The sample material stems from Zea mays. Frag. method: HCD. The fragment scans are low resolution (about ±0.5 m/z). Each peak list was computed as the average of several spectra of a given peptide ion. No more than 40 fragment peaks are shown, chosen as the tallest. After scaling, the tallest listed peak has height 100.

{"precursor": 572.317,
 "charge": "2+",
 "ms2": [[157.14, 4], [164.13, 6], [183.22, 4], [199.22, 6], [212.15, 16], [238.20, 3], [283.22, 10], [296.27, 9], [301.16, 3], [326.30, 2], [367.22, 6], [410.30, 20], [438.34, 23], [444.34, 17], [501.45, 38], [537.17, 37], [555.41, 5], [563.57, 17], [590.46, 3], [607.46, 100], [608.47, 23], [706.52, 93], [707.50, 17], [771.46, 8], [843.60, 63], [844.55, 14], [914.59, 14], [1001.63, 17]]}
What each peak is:
ion	m/z
y4	444.34
y5 +Y	607.46
y6 +V	706.52
y7 +H	843.60
y8 +A	914.59
y9 +S	1001.63
y9^2	501.45
y10^2 +A	537.17
b4	301.16
b5 +H	438.34
b8 +VYA	771.46
y1-H2O	157.14
y5-NH3	590.46
b3-H2O	212.15
b4-H2O	283.22
a5	410.30
parent-H2O^2	563.57
y5+i	608.47
y6+i	707.50
y7+i	844.55
Call: AASAHVYAVVR
Chance of being right: 99%
Could also be: none found
Modified residues: none | Chemical formula: C51H82N16O14 | Stretches of unproven order: V9-R11